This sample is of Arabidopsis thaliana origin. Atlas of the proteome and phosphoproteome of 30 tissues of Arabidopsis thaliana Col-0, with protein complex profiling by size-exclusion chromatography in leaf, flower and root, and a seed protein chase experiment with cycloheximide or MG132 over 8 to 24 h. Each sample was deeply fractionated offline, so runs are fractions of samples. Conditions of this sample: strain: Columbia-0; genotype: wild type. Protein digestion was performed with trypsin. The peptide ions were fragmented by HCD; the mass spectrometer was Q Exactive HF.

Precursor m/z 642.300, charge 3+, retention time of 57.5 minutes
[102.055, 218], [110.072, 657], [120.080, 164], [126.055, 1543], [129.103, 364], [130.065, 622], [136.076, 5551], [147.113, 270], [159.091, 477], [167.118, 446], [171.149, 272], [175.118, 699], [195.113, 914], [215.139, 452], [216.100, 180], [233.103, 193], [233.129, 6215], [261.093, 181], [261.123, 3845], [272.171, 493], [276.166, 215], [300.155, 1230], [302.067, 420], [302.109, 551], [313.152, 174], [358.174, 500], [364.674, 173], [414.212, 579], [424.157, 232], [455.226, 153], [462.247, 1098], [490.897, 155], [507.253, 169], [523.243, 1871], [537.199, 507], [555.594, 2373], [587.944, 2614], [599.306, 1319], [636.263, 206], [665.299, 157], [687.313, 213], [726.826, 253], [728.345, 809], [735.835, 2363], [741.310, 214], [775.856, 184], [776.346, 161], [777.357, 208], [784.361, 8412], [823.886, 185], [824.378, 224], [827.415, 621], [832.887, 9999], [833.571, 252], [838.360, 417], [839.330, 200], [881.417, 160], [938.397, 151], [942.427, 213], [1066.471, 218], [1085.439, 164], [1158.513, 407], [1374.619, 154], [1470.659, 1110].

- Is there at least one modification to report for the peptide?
  None.

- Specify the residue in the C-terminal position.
  Arginine (R)

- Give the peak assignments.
  175.12 -> y1+ +R, 276.17 -> y2+ +T, 462.25 -> y3+ +W, 599.31 -> y4+ +H, 300.16 -> y4++, 728.35 -> y5+ +E, 364.67 -> y5++, 827.42 -> y6+ +V, 414.21 -> y6++, 1158.51 -> y9+ +SED, 687.31 -> y11++ +SQ, 1470.66 -> y12+ +P, 735.84 -> y12++, 784.36 -> y13++ +P, 523.24 -> y13+++, 832.89 -> y14++ +P, 555.59 -> y14+++, 881.42 -> y15++ +P, 587.94 -> y15+++, 261.12 -> b2+ +YP, 358.17 -> b3+ +P, 455.23 -> b4+ +P, 726.83 -> y12-H2O++, 775.86 -> y13-NH3++, 823.89 -> y14-H2O++, 824.38 -> y14-NH3++, 233.13 -> a2+, 167.12 -> int(PP-CO), 195.11 -> int(PP), 216.10 -> int(SQ), 313.15 -> int(PSQ), 507.25 -> int(PPPSQ), 102.06 -> immonium E, 110.07 -> immonium H, 136.08 -> immonium Y, 159.09 -> immonium W

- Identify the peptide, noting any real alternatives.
  YPPPPSQSEDVEHWTR
Conf.: high, 99%